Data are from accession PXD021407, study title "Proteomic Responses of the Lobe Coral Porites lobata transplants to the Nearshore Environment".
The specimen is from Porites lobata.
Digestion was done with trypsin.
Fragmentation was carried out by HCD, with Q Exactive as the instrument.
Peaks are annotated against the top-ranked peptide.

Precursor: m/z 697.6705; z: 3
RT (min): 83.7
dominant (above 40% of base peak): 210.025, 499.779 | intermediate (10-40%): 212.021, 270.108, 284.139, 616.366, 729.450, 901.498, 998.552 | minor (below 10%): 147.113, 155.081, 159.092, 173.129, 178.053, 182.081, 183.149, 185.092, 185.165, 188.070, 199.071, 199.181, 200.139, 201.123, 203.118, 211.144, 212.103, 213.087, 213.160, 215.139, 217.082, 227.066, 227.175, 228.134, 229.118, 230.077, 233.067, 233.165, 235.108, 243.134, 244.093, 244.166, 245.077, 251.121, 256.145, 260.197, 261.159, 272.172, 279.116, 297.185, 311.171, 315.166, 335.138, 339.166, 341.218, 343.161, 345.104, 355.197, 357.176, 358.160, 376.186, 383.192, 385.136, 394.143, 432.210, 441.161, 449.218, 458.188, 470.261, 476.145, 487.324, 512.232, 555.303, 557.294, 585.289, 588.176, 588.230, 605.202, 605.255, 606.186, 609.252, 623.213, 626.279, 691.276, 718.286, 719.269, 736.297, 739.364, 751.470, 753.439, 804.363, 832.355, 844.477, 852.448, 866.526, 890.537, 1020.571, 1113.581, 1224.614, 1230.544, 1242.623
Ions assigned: y1 (147.11); y4(2+) (244.17); a2 (251.12); y2 (260.20); int DPG (270.11); b2 (279.12); int IEN-H2O (339.17); int NLI (341.22); int NDL (343.16); int DND (345.10); int IEN (357.18); int IED (358.16); int PGDI (383.19); int DPGD (385.14); b3 (394.14); int DNDL (458.19); int IENL (470.26); int MDND (476.15); y4 (487.32); y9(2+) (499.78); int PGDIE (512.23); y10(2+) (557.29); b5-H2O (605.20); b5-NH3 (606.19); y5 (616.37); b5 (623.21); int PGDIEN (626.28); b6-H2O (718.29); b6-NH3 (719.27); y6 (729.45); b6 (736.30); b7-NH3 (832.36); y7 (844.48); y8 (901.50); y9 (998.55); y10 (1113.58); y11-H2O (1224.61); y11 (1242.62)
Putative IDs:
- FMDNDLIEDPGDIENLIK: 0.99
Mods: none | Calculated monoisotopic mass: 2089.9878 Da | Matched intensity: 45% | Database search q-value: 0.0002 | Protein: GST C-terminal domain-containing protein (PLOB_00032345, A0ABN8NYY7) | Location: 62-79